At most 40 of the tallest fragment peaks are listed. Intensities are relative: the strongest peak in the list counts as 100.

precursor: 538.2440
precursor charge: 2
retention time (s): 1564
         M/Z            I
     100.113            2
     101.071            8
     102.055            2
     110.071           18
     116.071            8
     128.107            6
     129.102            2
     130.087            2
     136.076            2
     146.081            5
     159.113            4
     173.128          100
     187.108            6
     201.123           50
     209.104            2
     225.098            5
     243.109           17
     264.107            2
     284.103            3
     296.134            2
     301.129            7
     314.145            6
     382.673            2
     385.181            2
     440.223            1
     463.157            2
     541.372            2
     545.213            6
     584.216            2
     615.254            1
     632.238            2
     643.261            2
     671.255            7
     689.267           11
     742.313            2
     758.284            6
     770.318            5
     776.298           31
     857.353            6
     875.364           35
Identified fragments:
* 243.109 = y2 +HS
* 314.145 = y3 +A
* 385.181 = y4 +A
* 545.213 = y5 +C[Carbamidomethyl]
* 632.238 = y6 +S
* 689.267 = y7 +G
* 776.298 = y8 +S
* 875.364 = y9 +V
* 201.123 = b2 +TV
* 225.098 = y2-H2O
* 296.134 = y3-H2O
* 264.107 = y5-H2O²⁺
* 671.255 = y7-H2O
* 758.284 = y8-H2O
* 857.353 = y9-H2O
* 173.128 = a2
* 159.113 = int(VS-CO)
* 187.108 = int(VS)
* 209.104 = int(AH)
* 110.071 = immonium H
Ranked matches:
1) TVVSGSC[Carbamidomethyl]AAHS (prob. 99%)
Formula: C42H70N14O17S | Calculated monoisotopic mass: 1074.4764 Da | Protein: Protein RCC2 (RCC2, Q9P258) | Protein positions: 152-162 | Species: Homo sapiens | Measured neutral mass: 1074.473 Da | Residues whose order the peaks leave open: T1-V2, H10-S11

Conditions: Organism of origin: Homo sapiens. Recorded for this sample: material: cultured cells; method: SILAC triplex (light, medium, heavy), Q Exactive HCD DDA; mixed cell types: embryonic stem cells, embryonic stem cell-derived MSC, bone marrow-derived MSC; extract: chromatin-bound protein fraction; fraction: 8. Note that fragmentation was by HCD.